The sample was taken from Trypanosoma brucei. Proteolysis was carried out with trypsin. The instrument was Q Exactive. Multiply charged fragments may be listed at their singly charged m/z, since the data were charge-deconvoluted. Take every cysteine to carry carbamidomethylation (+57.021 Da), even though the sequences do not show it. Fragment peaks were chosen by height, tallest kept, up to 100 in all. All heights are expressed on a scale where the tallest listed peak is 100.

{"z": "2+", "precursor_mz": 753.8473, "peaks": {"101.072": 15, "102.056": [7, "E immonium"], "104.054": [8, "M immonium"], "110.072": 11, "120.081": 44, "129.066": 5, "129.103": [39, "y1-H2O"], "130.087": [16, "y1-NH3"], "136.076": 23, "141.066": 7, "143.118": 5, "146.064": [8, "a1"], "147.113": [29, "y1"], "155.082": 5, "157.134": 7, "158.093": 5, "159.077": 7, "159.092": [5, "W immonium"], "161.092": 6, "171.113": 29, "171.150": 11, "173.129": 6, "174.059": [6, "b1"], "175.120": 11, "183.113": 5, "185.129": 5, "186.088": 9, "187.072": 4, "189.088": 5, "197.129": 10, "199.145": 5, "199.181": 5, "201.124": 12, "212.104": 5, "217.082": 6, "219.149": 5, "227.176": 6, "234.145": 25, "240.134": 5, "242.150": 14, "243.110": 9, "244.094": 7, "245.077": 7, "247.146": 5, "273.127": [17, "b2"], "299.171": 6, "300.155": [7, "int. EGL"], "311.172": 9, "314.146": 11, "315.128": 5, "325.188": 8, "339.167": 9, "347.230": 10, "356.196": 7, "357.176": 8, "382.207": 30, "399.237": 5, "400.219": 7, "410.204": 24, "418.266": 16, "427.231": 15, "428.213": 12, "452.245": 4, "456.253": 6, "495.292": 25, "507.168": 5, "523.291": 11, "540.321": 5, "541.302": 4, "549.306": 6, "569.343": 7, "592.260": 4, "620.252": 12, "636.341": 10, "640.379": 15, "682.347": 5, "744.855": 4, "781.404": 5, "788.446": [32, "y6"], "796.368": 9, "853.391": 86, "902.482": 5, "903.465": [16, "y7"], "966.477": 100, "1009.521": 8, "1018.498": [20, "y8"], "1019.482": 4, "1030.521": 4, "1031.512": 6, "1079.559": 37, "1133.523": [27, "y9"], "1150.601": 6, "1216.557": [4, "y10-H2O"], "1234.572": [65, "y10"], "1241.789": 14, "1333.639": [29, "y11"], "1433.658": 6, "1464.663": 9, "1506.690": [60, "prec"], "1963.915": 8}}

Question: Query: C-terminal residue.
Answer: Lysine, symbol K.

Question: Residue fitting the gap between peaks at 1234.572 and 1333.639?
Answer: Taking the difference yields 99.067, in agreement with valine (V), residue mass 99.068.

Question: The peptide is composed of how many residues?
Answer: 12 amino acid residues.

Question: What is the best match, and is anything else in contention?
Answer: [+42.0106]-MVTDDDWREGLK
Match confidence: high

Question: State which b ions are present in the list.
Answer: b1 and b2.

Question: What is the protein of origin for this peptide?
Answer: Probable eukaryotic initiation factor 4A (Tb10.70.3290, Q38BK1), residues 1 to 12.

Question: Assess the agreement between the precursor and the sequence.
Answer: The calculated value is m/z 753.8483, and the resulting error is -1.3 ppm.

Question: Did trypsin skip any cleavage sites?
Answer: 1; cleavage was missed after R8.